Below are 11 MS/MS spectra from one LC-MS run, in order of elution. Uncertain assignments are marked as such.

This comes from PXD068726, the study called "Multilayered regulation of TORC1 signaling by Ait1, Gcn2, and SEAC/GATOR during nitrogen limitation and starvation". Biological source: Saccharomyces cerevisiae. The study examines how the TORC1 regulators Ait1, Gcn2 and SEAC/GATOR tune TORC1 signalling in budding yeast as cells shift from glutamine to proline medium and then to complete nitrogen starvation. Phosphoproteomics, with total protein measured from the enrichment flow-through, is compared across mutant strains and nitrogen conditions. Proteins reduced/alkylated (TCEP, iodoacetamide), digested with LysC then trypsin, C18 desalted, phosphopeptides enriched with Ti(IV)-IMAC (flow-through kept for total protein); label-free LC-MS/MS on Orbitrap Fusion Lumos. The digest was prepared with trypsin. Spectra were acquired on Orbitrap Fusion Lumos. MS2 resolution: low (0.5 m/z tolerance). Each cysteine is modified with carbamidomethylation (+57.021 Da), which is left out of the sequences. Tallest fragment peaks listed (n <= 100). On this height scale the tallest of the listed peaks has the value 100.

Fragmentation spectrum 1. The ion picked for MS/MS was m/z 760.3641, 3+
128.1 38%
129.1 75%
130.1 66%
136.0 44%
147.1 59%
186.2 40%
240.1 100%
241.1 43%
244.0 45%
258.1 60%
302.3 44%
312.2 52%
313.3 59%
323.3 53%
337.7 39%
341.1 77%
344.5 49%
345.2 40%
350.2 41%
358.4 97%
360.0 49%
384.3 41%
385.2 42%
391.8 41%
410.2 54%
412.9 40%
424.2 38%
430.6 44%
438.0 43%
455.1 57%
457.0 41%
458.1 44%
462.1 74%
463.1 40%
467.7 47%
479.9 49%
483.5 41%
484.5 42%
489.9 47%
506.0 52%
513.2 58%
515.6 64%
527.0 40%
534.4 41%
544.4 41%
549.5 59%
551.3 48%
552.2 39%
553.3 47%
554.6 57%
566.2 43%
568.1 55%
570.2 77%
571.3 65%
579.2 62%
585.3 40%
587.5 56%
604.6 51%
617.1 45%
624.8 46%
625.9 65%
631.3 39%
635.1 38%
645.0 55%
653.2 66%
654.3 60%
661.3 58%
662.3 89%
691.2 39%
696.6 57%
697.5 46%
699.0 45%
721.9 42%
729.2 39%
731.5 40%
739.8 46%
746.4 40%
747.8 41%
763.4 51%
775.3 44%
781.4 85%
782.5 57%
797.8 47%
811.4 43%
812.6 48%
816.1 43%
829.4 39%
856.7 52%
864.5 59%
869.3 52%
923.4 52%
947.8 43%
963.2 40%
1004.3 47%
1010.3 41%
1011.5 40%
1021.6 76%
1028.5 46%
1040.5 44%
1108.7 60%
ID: QQTIDEQSQISPEKQT(ph)PNK (prob. 65%) / QQT(ph)IDEQSQISPEKQTPNK (prob. 25%)
Too few site-determining ions to place the modification firmly.
Precursor neutral mass: 2278.070 Da
Identified fragments, taking the likeliest candidate:
m/z 147.1: y1
m/z 358.4: y3 or b3
m/z 1010.3: b17(2+)
m/z 1021.6: y8
m/z 1108.7: y9

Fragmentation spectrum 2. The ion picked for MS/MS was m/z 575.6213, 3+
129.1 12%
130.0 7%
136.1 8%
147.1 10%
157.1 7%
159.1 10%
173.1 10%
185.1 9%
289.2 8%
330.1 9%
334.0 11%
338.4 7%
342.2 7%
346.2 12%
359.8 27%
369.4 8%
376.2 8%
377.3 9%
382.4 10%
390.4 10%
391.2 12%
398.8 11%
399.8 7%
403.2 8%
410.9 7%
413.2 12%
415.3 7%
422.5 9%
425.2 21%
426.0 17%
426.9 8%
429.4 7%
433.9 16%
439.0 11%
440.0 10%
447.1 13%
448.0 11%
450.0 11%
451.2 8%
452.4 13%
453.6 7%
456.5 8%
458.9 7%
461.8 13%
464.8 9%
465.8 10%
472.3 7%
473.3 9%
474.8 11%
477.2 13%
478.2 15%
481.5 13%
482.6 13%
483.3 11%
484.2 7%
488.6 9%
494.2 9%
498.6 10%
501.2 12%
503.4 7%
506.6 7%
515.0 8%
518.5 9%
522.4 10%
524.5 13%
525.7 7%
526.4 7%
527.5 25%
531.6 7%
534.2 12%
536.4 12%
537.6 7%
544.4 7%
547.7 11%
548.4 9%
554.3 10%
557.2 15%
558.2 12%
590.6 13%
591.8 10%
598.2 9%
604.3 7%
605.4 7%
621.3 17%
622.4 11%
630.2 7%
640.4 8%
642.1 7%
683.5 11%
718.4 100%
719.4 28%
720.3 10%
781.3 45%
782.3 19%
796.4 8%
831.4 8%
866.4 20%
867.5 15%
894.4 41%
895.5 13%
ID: GGRT(ph)ASGNIIPSSTGAAK (prob. 50%) / GGRTAS(ph)GNIIPSSTGAAK (prob. 50%)
Too few site-determining ions to place the modification firmly.
Precursor neutral mass: 1723.842 Da
Identified fragments, taking the likeliest candidate:
m/z 129.1: y1-H2O
m/z 147.1: y1
m/z 289.2: y3
m/z 342.2: b8-H3PO4(2+)
m/z 346.2: y4
m/z 391.2: b8(2+)
m/z 398.8: b9-H3PO4(2+)
m/z 425.2: b5-H3PO4
m/z 534.2: y6
m/z 604.3: y7-NH3
m/z 621.3: y7
m/z 718.4: y8
m/z 719.4: y8 M+1
m/z 781.3: b8
m/z 782.3: b8 M+1
m/z 796.4: b9-H3PO4
m/z 831.4: y9
m/z 894.4: b9
m/z 895.5: b9 M+1

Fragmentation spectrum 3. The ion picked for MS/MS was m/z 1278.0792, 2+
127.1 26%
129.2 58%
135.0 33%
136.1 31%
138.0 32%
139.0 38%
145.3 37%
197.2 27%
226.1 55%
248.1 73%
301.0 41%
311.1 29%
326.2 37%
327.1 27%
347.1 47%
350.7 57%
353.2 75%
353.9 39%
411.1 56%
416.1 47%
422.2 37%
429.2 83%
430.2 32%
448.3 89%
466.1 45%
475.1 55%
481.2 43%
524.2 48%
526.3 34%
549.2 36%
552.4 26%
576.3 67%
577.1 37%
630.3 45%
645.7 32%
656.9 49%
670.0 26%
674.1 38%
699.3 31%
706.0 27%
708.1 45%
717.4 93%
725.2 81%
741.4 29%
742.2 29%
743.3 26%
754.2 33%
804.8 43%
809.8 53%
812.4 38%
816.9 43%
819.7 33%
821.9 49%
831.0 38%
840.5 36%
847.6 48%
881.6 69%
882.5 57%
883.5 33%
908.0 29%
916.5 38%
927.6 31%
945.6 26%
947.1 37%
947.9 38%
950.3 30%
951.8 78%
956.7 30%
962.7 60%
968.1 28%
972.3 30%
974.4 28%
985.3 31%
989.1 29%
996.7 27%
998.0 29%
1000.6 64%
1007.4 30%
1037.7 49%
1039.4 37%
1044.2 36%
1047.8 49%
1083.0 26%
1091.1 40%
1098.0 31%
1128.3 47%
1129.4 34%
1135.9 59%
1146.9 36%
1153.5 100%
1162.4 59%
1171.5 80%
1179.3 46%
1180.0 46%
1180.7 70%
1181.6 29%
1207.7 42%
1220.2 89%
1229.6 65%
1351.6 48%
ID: DGKKSNLSS(ph)PSSASSSAS(ph)PATTVTK (prob. 10%) / DGKKSNLS(ph)SPSSASSSAS(ph)PATTVTK (prob. 10%) / DGKKSNLS(ph)S(ph)PSSASSSASPATTVTK (prob. 10%) / DGKKSNLSS(ph)PSSASS(ph)SASPATTVTK (prob. 5%) / anything else (prob. 65%)
Too few site-determining ions to place the modification firmly.
Precursor neutral mass: 2554.144 Da
Identified fragments, taking the likeliest candidate:
m/z 248.1: y2
m/z 301.0: b3
m/z 347.1: y3
m/z 429.2: b4
m/z 430.2: b4 M+1
m/z 448.3: y4
m/z 549.2: y5
m/z 630.3: b6
m/z 717.4: y7
m/z 812.4: b8-H2O
m/z 996.7: b10-H3PO4

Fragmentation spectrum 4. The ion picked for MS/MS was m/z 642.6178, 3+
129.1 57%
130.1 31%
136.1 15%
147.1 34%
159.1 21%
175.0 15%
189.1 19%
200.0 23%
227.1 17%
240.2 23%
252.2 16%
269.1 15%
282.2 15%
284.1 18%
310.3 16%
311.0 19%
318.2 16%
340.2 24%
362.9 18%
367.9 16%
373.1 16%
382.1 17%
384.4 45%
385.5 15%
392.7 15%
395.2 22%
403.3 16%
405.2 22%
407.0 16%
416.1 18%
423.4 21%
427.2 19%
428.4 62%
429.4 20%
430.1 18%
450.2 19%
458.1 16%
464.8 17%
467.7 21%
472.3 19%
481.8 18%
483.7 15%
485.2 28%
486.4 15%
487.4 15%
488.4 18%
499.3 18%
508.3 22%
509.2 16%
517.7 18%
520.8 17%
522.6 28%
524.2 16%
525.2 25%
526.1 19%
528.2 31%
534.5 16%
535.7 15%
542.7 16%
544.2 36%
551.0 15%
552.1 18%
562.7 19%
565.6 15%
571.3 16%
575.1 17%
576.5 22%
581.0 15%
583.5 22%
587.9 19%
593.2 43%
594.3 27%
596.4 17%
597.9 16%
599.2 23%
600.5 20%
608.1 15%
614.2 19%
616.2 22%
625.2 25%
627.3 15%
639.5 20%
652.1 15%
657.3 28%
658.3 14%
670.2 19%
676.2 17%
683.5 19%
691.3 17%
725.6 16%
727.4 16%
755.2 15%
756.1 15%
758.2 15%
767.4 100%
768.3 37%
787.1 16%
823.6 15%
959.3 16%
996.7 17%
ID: S(ph)M(ox)TPEITSSEPANGPPSK (prob. 75%) / SM(ox)T(ph)PEITSSEPANGPPSK (prob. 25%)
Too few site-determining ions to place the modification firmly.
Precursor neutral mass: 1924.832 Da
Identified fragments, taking the likeliest candidate:
m/z 129.1: y1-H2O
m/z 147.1: y1
m/z 318.2: b3-H3PO4
m/z 384.4: y8(2+)
m/z 416.1: b3
m/z 428.4: y4
m/z 429.4: y4 M+1
m/z 485.2: y5
m/z 544.2: b5-H3PO4
m/z 599.2: y6
m/z 657.3: b6-H3PO4
m/z 658.3: b6-H3PO4 M+1
m/z 670.2: y7
m/z 755.2: b6
m/z 767.4: y8
m/z 768.3: y8 M+1

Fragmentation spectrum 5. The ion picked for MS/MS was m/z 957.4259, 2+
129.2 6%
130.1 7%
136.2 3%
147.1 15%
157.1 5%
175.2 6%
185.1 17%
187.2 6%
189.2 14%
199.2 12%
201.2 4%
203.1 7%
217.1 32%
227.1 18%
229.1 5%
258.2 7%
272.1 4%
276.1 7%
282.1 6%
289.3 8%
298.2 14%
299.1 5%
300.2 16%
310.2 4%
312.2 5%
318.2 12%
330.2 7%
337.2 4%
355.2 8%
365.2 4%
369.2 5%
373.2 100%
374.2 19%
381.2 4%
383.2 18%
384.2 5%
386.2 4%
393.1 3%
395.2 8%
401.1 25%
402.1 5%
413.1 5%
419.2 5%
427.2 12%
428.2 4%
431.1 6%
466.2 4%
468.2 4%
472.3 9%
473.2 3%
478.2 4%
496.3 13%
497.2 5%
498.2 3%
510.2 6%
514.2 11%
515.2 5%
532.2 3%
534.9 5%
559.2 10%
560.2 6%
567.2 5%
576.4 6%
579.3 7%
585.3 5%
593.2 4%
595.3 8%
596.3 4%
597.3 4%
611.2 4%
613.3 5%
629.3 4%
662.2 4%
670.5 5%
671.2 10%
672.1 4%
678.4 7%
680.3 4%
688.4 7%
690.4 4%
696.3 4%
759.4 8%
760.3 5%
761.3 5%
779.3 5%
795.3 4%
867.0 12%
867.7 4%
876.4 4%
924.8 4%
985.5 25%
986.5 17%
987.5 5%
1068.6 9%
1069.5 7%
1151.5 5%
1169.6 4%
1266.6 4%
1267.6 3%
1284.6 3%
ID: SETTLDTT(ph)PEAESVPEK (prob. 95%)
Calculated monoisotopic mass: 1912.8191 Da
Share of listed intensity explained: 51%
Precursor neutral mass: 1912.837 Da
Order taken from the database: S1-E2, D6-T8, P9-E10
Identified fragments:
m/z 129.2: y1-H2O
m/z 130.1: y1-NH3
m/z 147.1: y1
m/z 189.2: a2
m/z 199.2: b2-H2O
m/z 217.1: b2
m/z 258.2: y2-H2O
m/z 276.1: y2
m/z 300.2: b3-H2O
m/z 318.2: b3
m/z 355.2: y3-H2O
m/z 373.2: y3
m/z 374.2: y3 M+1
m/z 401.1: b4-H2O
m/z 402.1: b4-H2O M+1
m/z 419.2: b4
m/z 472.3: y4
m/z 473.2: y4 M+1
m/z 514.2: b5-H2O
m/z 515.2: b5-H2O M+1
m/z 532.2: b5
m/z 559.2: y5
m/z 629.3: b6-H2O
m/z 688.4: y6
m/z 759.4: y7
m/z 760.3: y7 M+1
m/z 985.5: y9
m/z 986.5: y9 M+1
m/z 1068.6: y10-H3PO4
m/z 1069.5: y10-H3PO4 M+1
m/z 1169.6: y11-H3PO4
m/z 1284.6: y12-H3PO4

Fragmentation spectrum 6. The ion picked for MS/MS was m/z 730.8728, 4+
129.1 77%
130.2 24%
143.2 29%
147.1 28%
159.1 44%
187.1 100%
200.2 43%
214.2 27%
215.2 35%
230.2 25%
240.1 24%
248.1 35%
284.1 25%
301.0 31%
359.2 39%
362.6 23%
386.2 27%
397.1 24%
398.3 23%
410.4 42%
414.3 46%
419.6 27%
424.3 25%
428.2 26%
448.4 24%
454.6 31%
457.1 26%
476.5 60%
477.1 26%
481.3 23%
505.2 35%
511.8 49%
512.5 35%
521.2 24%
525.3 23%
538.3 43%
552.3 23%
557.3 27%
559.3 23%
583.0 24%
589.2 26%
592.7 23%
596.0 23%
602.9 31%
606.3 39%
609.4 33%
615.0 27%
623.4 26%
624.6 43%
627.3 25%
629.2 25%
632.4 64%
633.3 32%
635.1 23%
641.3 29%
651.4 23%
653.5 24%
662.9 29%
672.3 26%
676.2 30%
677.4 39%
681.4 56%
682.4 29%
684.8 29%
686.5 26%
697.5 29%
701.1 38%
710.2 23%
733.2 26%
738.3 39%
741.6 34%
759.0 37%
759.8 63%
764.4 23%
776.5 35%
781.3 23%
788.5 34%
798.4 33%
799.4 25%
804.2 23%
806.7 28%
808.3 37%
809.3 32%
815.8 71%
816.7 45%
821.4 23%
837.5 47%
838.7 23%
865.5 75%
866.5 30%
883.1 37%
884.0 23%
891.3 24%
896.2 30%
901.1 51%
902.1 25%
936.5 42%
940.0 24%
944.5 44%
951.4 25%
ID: DANIKPVVNAAVNDNQSKVS(ph)VATEQTK (prob. 80%) / DANIKPVVNAAVNDNQS(ph)KVSVATEQTK (prob. 15%)
Too few site-determining ions to place the modification firmly.
Precursor neutral mass: 2919.462 Da
Identified fragments, taking the likeliest candidate:
m/z 129.1: y1-H2O
m/z 147.1: y1
m/z 159.1: a2
m/z 187.1: b2
m/z 230.2: y2-H2O
m/z 248.1: y2
m/z 284.1: b3-NH3
m/z 386.2: a4
m/z 414.3: b4
m/z 476.5: b9(2+)
m/z 505.2: y4
m/z 511.8: b10(2+)
m/z 606.3: y5
m/z 677.4: y6
m/z 776.5: y7
m/z 808.3: y14(2+)
m/z 837.5: b8
m/z 940.0: b18(2+)
m/z 944.5: y9-H3PO4

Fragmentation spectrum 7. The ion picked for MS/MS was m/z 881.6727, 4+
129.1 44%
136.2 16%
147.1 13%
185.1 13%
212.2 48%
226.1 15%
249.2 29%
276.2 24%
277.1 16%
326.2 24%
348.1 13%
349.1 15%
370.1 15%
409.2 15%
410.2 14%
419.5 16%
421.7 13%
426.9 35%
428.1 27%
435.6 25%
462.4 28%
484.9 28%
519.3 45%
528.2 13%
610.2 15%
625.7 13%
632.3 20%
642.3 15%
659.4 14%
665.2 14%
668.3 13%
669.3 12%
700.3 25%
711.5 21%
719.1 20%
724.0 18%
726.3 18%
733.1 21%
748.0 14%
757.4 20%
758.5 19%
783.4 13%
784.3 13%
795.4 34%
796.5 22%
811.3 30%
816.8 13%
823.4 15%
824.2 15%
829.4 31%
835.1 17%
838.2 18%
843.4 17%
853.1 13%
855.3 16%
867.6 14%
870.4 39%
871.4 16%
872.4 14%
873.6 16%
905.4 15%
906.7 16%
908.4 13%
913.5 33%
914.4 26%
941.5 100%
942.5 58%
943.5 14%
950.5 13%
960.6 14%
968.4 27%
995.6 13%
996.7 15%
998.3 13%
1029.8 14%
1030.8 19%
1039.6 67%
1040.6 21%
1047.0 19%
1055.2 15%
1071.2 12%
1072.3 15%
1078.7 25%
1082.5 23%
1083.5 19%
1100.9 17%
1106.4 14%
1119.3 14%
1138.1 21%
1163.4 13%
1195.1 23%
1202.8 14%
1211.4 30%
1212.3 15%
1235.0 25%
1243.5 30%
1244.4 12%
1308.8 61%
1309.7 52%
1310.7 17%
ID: AS(ph)SASRTNLAPNNTSTSSLM(ox)KPESSLYLGNSNK (prob. 40%) / ASS(ph)ASRTNLAPNNTSTSSLM(ox)KPESSLYLGNSNK (prob. 35%) / ASSAS(ph)RTNLAPNNTSTSSLM(ox)KPESSLYLGNSNK (prob. 20%) / ASSASRT(ph)NLAPNNTSTSSLM(ox)KPESSLYLGNSNK (prob. 5%)
Too few site-determining ions to place the modification firmly.
Precursor neutral mass: 3522.662 Da
Identified fragments, taking the likeliest candidate:
m/z 129.1: y1-H2O
m/z 136.2: imm Y
m/z 147.1: y1
m/z 326.2: b3
m/z 348.1: y3
m/z 462.4: y4
m/z 484.9: b9(2+)
m/z 519.3: y5
m/z 632.3: y6
m/z 719.1: y13(2+)
m/z 757.4: b8-H3PO4
m/z 795.4: y7
m/z 796.5: y7 M+1
m/z 811.3: b24-H3PO4(3+)
m/z 829.4: y23(3+)
m/z 855.3: b8
m/z 870.4: b9-H3PO4
m/z 871.4: b9-H3PO4 M+1
m/z 908.4: y8
m/z 941.5: b10-H3PO4
m/z 942.5: b10-H3PO4 M+1
m/z 950.5: b9-H2O
m/z 968.4: b9
m/z 995.6: y9 or b20-H3PO4(2+)
m/z 1039.6: b10
m/z 1040.6: b10 M+1
m/z 1082.5: y10
m/z 1083.5: y10 M+1
m/z 1211.4: y11
m/z 1212.3: y11 M+1
m/z 1243.5: y23(2+)
m/z 1308.8: y12 or b25(2+)

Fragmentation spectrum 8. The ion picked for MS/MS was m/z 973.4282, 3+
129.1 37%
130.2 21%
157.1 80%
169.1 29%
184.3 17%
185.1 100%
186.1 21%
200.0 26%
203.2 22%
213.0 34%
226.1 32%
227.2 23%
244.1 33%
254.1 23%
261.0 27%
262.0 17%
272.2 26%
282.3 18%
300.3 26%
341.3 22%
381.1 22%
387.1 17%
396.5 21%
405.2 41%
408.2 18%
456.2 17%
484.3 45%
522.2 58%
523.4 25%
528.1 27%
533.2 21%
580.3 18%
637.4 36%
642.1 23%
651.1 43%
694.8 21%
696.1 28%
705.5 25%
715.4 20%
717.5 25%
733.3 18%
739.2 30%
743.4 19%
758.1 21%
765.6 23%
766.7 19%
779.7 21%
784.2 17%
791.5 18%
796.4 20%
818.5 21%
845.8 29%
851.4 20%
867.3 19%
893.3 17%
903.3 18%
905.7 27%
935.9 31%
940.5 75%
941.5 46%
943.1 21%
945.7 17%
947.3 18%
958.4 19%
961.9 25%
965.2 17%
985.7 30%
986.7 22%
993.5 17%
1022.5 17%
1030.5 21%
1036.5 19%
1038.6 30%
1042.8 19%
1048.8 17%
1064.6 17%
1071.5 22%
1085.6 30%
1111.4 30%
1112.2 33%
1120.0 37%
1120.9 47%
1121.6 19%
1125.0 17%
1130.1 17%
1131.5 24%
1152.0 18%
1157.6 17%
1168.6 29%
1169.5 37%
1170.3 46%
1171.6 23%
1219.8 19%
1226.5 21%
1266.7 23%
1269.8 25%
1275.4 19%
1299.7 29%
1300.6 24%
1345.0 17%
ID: SPSPDPASLSS(ph)ESERTAT(ph)PQSLQGSNK (prob. 25%) / SPSPDPASLSSESERT(ph)AT(ph)PQSLQGSNK (prob. 15%) / SPSPDPASLSSES(ph)ERTAT(ph)PQSLQGSNK (prob. 15%) / SPSPDPASLS(ph)SESERTAT(ph)PQSLQGSNK (prob. 10%) / anything else (prob. 35%)
Too few site-determining ions to place the modification firmly.
Precursor neutral mass: 2917.263 Da
Identified fragments, taking the likeliest candidate:
m/z 129.1: y1-H2O
m/z 157.1: a2
m/z 185.1: b2
m/z 244.1: a3
m/z 254.1: b3-H2O
m/z 261.0: y2
m/z 272.2: b3
m/z 405.2: y4
m/z 484.3: b5
m/z 533.2: y5
m/z 715.4: y7-H2O
m/z 733.3: y7
m/z 739.2: b8
m/z 958.4: y9
m/z 1169.5: y21(2+)
m/z 1275.4: y24-H3PO4(2+) or y23(2+)

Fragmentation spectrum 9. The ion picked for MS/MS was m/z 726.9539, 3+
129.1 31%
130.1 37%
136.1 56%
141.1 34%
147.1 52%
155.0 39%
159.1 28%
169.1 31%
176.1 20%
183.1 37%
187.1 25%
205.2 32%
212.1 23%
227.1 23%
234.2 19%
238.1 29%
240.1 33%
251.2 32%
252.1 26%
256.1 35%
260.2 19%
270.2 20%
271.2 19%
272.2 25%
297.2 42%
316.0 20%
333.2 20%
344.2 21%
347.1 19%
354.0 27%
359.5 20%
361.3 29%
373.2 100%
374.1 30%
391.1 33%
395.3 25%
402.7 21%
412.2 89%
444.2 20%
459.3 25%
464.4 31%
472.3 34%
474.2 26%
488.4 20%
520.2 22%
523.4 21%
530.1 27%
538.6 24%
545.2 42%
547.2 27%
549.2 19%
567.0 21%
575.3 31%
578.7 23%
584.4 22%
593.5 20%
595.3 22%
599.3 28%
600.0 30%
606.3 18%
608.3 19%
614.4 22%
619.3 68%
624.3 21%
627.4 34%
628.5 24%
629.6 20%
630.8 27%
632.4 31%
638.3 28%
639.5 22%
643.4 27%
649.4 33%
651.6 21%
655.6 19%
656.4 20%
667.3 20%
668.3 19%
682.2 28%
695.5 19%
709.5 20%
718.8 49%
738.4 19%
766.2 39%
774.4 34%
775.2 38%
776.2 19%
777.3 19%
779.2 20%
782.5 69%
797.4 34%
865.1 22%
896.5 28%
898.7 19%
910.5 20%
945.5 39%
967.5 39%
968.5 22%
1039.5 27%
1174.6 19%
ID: GES(ph)YQS(ph)AEQEIDHTAPEK (prob. 95%)
Calculated monoisotopic mass: 2177.8192 Da
Share of listed intensity explained: 22%
Precursor neutral mass: 2177.840 Da
Order taken from the database: G1-E2, Y4-E8, P16-E17
Identified fragments:
m/z 129.1: y1-H2O
m/z 136.1: imm Y
m/z 147.1: y1
m/z 159.1: a2
m/z 187.1: b2
m/z 256.1: b3-H3PO4
m/z 354.0: b3
m/z 373.2: y3
m/z 374.1: y3 M+1
m/z 444.2: y4
m/z 520.2: y9(2+)
m/z 545.2: y5
m/z 547.2: b5-H3PO4
m/z 584.4: y10(2+)
m/z 682.2: y6
m/z 797.4: y7
m/z 865.1: b7-H2O
m/z 910.5: y8
m/z 1039.5: y9

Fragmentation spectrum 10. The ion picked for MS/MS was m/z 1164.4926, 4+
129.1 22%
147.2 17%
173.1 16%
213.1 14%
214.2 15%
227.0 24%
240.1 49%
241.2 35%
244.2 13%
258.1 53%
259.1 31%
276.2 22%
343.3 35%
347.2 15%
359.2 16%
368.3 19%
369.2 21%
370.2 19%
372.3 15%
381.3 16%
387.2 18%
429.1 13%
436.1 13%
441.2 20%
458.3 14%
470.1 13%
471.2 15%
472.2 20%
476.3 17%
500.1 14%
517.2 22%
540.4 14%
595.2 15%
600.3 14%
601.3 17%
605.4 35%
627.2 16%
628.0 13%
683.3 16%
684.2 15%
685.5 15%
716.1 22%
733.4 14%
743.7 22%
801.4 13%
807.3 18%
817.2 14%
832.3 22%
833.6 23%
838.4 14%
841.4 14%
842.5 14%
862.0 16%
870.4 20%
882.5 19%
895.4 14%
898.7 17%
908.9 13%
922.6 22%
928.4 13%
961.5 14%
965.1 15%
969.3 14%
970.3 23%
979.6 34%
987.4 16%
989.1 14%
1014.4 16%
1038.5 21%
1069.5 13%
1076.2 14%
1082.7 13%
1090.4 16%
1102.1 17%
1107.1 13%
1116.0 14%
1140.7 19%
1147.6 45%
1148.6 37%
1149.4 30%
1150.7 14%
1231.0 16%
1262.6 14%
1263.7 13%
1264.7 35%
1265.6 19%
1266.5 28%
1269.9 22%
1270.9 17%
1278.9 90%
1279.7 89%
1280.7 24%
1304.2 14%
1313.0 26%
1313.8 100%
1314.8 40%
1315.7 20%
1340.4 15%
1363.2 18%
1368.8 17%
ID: VNEQETSAQEQEEETAEPS(ph)EENEDRVPEVDGEEVQEEAEK (prob. 85%) / VNEQETSAQEQEEET(ph)AEPSEENEDRVPEVDGEEVQEEAEK (prob. 10%)
Too few site-determining ions to place the modification firmly.
Calculated monoisotopic mass: 4653.8999 Da
Share of listed intensity explained: 25%
Precursor neutral mass: 4653.941 Da
Order taken from the database: V1-N2, T6-Q9, E10-P18, S19-E23, D24-V29, E33-V34
Identified fragments, taking the likeliest candidate:
m/z 147.2: y1
m/z 214.2: b2
m/z 276.2: y2
m/z 343.3: b3
m/z 347.2: y3
m/z 458.3: y4-H2O
m/z 471.2: b4
m/z 476.3: y4
m/z 600.3: b5
m/z 605.4: y5
m/z 733.4: y6
m/z 841.4: b8-H2O
m/z 961.5: y8
m/z 979.6: y17(2+)
m/z 987.4: b9
m/z 1090.4: y9
m/z 1147.6: y10
m/z 1148.6: y10 M+1
m/z 1262.6: y11
m/z 1263.7: y11 M+1
m/z 1264.7: y22-H3PO4(2+)
m/z 1313.8: y22(2+)

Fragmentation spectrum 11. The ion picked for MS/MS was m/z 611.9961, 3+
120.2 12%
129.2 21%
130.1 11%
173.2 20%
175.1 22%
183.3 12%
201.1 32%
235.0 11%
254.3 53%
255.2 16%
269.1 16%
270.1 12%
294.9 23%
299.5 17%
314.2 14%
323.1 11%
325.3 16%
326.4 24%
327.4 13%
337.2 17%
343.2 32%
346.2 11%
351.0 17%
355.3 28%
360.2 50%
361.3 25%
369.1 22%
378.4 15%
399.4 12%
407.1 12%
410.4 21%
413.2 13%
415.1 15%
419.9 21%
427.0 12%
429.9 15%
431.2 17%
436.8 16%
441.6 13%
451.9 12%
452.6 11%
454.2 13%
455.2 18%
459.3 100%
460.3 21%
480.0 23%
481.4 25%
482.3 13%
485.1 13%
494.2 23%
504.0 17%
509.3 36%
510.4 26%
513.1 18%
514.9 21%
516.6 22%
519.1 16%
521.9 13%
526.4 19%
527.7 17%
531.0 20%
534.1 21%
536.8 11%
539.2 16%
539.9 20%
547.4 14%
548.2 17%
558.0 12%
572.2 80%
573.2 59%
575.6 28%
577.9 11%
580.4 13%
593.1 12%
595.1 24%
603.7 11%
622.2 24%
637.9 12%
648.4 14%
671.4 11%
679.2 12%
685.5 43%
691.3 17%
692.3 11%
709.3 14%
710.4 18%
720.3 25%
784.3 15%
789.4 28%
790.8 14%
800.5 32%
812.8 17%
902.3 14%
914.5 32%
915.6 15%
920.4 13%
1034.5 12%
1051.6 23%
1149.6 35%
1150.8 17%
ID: RPSS(ph)VLSLNDLLVGQR (prob. 65%) / RPS(ph)SVLSLNDLLVGQR (prob. 35%)
Too few site-determining ions to place the modification firmly.
Precursor neutral mass: 1832.966 Da
Identified fragments, taking the likeliest candidate:
m/z 129.2: a1
m/z 175.1: y1
m/z 254.3: b2
m/z 343.2: y3-NH3 or y6(2+)
m/z 355.3: b7-H3PO4(2+)
m/z 360.2: y3
m/z 459.3: y4
m/z 460.3: y4 M+1
m/z 509.3: b5-H3PO4
m/z 526.4: b10-H3PO4(2+)
m/z 558.0: y10(2+)
m/z 572.2: y5
m/z 575.6: b10(2+)
m/z 685.5: y6
m/z 720.3: b6
m/z 789.4: b7-H2O
m/z 800.5: y7
m/z 914.5: y8
m/z 915.6: y8 M+1
m/z 1034.5: b9
m/z 1051.6: b10-H3PO4
m/z 1149.6: b10